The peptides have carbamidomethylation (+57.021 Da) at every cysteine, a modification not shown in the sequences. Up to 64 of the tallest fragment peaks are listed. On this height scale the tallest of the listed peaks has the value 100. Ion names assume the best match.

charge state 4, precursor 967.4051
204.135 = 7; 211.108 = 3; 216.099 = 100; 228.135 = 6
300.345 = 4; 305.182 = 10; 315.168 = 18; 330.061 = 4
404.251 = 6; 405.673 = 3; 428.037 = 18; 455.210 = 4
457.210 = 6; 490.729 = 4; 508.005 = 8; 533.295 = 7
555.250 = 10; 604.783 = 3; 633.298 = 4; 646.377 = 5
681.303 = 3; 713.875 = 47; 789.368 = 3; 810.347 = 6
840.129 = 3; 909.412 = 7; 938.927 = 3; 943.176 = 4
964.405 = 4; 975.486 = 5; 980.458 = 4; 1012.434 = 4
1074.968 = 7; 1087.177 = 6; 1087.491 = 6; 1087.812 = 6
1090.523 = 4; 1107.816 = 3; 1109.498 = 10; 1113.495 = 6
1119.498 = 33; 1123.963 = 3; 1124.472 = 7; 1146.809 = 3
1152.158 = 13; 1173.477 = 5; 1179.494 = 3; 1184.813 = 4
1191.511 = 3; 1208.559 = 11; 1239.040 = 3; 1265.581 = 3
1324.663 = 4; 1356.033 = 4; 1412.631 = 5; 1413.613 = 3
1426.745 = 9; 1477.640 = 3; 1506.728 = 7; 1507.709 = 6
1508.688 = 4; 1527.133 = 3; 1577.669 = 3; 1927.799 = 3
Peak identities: y2+ = 204.14, y3+ = 305.18, y4+ = 404.25, y5+ = 533.30, y6+ = 646.38, y10+ = 1090.52, y14++ = 789.37, y31+++ = 1184.81, b2+ = 216.10, b3+ = 315.17, y20-H3PO4++ = 1123.96, y21-H3PO4++ = 1173.48, internal PPFD = 457.21, internal PPFDSH = 681.30, y20-H3PO4++ M+1 = 1124.47
Likeliest peptide: SQVPPFDSHEVAEVGFS[Phospho]S[Phospho]NDDEDKDDDVIEVTGK
Assignment confidence: fair
Alternatives: SQVPPFDS[Phospho]HEVAEVGFS[Phospho]SNDDEDKDDDVIEVTGK (speculative); SQVPPFDS[Phospho]HEVAEVGFSS[Phospho]NDDEDKDDDVIEVTGK (speculative)
Source protein: Helicase ARIP4 (RAD54L2, Q9Y4B4)
Location: 1434-1467
Protein's organism: Homo sapiens

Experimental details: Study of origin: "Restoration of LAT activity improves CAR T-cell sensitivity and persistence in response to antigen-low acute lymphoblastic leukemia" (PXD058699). The sample was prepared from Homo sapiens. The sample: strain: Jurkat (CD22BBz CAR clone) co-incubated with NALM6; material: cells; time: 15 min co-incubation; extract: phosphopeptides (TiO2 and Fe-NTA enrichment); fraction: high pH fraction 11. The protein sample was treated with trypsin for digestion. These are HCD spectra acquired on Q Exactive HF-X.